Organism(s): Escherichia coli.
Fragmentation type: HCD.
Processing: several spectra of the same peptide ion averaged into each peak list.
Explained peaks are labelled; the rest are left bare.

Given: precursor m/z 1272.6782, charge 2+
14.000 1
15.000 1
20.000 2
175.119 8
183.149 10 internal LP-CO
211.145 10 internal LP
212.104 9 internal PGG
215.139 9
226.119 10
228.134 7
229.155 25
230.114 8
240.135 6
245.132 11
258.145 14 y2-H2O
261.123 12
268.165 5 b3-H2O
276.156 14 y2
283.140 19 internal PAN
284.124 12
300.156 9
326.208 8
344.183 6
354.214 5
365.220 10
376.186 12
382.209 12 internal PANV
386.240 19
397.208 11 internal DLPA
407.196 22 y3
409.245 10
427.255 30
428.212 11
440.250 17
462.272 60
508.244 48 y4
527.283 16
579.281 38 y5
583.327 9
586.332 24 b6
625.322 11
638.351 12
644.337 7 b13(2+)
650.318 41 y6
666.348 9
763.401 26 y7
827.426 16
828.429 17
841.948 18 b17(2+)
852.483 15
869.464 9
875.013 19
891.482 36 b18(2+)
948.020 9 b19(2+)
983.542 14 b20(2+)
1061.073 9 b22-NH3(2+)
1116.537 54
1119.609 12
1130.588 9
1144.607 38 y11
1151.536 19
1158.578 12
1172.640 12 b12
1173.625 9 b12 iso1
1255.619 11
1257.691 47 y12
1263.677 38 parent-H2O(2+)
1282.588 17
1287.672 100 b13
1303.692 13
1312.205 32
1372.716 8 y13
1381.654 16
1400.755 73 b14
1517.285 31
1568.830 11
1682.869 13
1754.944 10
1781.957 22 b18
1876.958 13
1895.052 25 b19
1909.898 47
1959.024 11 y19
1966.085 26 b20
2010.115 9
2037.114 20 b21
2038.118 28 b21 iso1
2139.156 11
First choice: VSVSGRPGGVYLDLPANVLAATMEK
Posterior probability: 0.99
PTMs: none; Chemical formula: C112H186N30O35S; Monoisotopic mass: 2543.3418 Da; Protein match: Oxalyl-CoA decarboxylase (oxc, P0AFI0); Location: 153-177; Protein's organism: Escherichia coli; Stretches of unproven order: V1-R6, P7-L12, P15-N17, E24-K25